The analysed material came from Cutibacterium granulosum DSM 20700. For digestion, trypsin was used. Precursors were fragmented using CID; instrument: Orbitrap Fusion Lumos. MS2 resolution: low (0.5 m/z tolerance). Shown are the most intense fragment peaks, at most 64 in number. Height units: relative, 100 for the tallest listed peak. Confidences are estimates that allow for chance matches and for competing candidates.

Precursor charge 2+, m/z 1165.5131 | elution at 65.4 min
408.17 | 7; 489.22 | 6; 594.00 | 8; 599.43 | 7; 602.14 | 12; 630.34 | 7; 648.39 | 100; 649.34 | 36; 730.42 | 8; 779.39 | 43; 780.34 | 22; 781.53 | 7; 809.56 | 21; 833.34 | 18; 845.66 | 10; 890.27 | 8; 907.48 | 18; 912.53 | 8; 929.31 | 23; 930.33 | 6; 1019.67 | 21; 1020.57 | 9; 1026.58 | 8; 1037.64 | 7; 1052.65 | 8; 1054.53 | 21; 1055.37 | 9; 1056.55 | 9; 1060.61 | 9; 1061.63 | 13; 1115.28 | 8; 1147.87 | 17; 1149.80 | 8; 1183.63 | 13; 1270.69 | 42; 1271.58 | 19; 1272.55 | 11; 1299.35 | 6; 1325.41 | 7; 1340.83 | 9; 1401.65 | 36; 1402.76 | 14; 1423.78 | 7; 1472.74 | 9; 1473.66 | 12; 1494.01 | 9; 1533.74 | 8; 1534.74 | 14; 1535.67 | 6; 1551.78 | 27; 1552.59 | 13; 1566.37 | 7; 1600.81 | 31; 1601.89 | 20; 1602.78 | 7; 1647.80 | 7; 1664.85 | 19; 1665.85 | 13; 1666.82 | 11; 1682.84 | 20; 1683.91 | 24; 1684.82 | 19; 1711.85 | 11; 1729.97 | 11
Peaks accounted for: 489.22 = b5, 630.34 = y6-H2O, 648.39 = y6, 649.34 = y6 isotope, 730.42 = b7, 779.39 = y7, 780.34 = y7 isotope, 907.48 = y8, 912.53 = b9-NH3, 1037.64 = y9-NH3, 1054.53 = y9, 1055.37 = y9 isotope, 1060.61 = b10, 1183.63 = y10, 1270.69 = y11, 1271.58 = y11 isotope, 1401.65 = y12, 1402.76 = y12 isotope, 1423.78 = b13, 1472.74 = y13, 1533.74 = b14-H2O, 1534.74 = b14-NH3, 1535.67 = b14-NH3 isotope, 1551.78 = b14, 1552.59 = b14 isotope, 1600.81 = y14, 1601.89 = y14 isotope, 1664.85 = b15-H2O, 1665.85 = b15-H2O isotope, 1682.84 = b15, 1683.91 = b15 isotope, 1711.85 = y15-NH3
Leading candidate: SSQADLQQAMSEFQMPSGMEK
Certainty: 99%
Modifications: none; Molecular formula: C95H152N26O36S3; Monoisotopic mass: 2329.0025 Da; Share of listed intensity explained: 65%; Species: Cutibacterium granulosum; Neutral mass: 2329.012 Da; Order not fixed by the main ion series: S1-D5, L6-Q7, P16-K21